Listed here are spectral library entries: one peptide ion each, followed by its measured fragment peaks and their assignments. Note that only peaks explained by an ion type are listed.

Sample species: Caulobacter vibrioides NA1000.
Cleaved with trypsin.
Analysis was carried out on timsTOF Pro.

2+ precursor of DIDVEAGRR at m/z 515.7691
201.121 2 a2+
229.118 5 b2+
294.665 2 y5++
344.145 4 b3+
344.197 10 y6++
388.243 2 y3+
414.210 2 internal EAGR
442.255 6 y4-NH3+
449.251 3 y8-H2O++
459.282 4 y4+
506.756 4 prec-H2O++
571.296 9 y5-NH3+
588.321 6 y5+
643.293 1 b6+
670.360 3 y6-NH3+
687.390 1 y6+
785.390 10 y7-NH3+
802.414 11 y7+
856.415 3 b8+
915.497 15 y8+
1030.530 100 prec+
Assignment confidence: 99%